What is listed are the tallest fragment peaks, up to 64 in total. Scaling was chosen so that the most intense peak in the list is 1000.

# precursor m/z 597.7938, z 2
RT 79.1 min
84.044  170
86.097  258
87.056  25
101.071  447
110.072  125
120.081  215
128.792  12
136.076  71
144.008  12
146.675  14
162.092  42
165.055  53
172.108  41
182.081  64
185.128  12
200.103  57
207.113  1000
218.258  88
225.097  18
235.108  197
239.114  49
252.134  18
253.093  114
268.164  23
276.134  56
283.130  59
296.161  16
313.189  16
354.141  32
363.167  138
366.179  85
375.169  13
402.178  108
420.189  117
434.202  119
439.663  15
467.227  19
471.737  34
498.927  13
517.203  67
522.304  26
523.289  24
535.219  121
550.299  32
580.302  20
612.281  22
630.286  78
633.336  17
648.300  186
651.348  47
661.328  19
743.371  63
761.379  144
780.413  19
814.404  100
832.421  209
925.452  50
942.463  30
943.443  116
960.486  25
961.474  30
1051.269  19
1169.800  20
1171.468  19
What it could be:
  SFQAILDHTY | 99%
Chemical formula: C55H79N13O17
Calculated monoisotopic mass: 1193.5717 Da
Error: +1.1 ppm
Matched intensity: 87%
Bonds covered: 8 of 9
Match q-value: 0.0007
Organism: Homo sapiens
Matched peaks: 84.04 -> Imm-Q-17 | 86.10 -> Imm-L/I | 101.07 -> Imm-Q | 110.07 -> Imm-H | 120.08 -> Imm-F | 136.08 -> Imm-Y | 172.11 -> int QA-28 | 182.08 -> y1 | 185.13 -> int AI | 200.10 -> int QA | 207.11 -> a2 | 225.10 -> int DH-28 | 235.11 -> b2 | 239.11 -> int HT | 253.09 -> int DH | 276.13 -> int FQ | 283.13 -> y2 | 313.19 -> int QAI | 354.14 -> int DHT | 363.17 -> b3 | 366.18 -> int LDH | 402.18 -> y3-18 | 420.19 -> y3 | 434.20 -> b4 | 467.23 -> int LDHT | 471.74 -> y8-18^2+ | 517.20 -> y4-18 | 535.22 -> y4 | 630.29 -> y5-18 | 648.30 -> y5 | 743.37 -> y6-18 | 761.38 -> y6 | 814.40 -> y7-18 | 832.42 -> y7 | 942.46 -> y8-18 | 943.44 -> y8-17 | 960.49 -> y8

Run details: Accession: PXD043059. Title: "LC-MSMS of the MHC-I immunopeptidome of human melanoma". Species sampled: Homo sapiens. The sample: extract: MHC class I immunoprecipitated peptides. The peptides went into the measurement without being digested by a protease. Analysis was carried out on orbitrap.